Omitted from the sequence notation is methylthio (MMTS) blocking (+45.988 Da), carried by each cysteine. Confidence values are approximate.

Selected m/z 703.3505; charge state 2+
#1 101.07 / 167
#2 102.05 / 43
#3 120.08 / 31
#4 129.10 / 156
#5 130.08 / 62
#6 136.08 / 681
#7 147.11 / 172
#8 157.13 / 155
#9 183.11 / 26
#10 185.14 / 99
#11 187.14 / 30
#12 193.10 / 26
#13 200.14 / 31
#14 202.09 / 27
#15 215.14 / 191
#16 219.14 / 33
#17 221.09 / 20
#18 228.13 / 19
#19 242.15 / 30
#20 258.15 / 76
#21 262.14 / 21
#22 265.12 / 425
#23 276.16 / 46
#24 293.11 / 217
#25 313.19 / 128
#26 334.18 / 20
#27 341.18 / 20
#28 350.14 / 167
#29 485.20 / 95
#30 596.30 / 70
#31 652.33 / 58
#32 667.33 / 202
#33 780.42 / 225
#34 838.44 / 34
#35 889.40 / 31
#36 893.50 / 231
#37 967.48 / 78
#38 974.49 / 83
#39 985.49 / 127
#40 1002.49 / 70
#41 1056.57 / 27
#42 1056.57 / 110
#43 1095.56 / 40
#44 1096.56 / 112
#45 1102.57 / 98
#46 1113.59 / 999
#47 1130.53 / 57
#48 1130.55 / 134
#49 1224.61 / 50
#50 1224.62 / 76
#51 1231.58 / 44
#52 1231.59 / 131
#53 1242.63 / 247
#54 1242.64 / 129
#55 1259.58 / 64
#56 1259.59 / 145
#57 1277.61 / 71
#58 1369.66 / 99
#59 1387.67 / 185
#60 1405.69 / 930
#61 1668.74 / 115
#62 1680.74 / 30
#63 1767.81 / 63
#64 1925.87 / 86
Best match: not identified

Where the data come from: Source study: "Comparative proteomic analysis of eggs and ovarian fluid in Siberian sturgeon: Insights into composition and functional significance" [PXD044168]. Species: Acipenser baerii. The proteins had been digested by trypsin. Instrument for these spectra: Orbitrap Exploris 480.